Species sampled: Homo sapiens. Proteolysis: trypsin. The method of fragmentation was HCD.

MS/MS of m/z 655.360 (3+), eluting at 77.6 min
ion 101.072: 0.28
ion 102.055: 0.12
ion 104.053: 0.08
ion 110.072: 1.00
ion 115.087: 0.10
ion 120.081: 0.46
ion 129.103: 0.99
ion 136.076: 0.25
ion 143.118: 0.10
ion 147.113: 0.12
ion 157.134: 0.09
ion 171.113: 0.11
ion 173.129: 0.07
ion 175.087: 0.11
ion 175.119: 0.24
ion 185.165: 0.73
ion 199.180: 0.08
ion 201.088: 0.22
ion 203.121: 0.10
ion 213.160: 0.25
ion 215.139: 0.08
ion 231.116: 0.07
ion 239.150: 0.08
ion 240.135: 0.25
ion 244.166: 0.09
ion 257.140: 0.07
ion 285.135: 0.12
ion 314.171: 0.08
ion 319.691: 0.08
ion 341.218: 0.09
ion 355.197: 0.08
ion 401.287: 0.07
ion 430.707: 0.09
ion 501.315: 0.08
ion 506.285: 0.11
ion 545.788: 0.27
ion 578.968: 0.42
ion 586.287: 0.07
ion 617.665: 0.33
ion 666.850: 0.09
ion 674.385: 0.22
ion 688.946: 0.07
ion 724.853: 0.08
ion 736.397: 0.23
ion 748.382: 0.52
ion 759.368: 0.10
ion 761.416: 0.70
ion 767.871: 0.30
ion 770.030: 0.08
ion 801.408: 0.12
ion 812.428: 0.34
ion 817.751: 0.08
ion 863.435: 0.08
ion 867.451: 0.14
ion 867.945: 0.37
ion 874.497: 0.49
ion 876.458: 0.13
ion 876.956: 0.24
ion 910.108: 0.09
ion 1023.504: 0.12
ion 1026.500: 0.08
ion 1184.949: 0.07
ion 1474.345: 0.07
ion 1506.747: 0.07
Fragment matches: 175.119 y(1) +R, 401.287 y(3) +LL, 674.385 y(6) +TGD, 761.416 y(7) +S, 874.497 y(8) +L, 506.285 y(9)^2 +H, 666.850 y(12)^2 +GYT, 748.382 y(13)^2 +Y, 812.428 y(14)^2 +K, 876.458 y(15)^2 +Q, 617.665 y(16)^3 +V, 213.160 b(2) +IV, 341.218 b(3) +Q, 545.788 b(9)^2, 867.451 y(15)-H2O^2, 867.945 y(15)-NH3^2, 185.165 a(2), 101.072 Q immonium, 110.072 H immonium, 136.076 Y immonium, 876.956 y(15)^2+i
Candidate sequences:
  IVQKYGYTHLSTGDLLR: high
Bonds covered: 11 of 16 | Source protein: Adenylate kinase isoenzyme 1 (AK1, P00568) | Protein's organism: Homo sapiens | Measured neutral mass: 1963.058 Da | Order taken from the database: G6-T8, T12-D14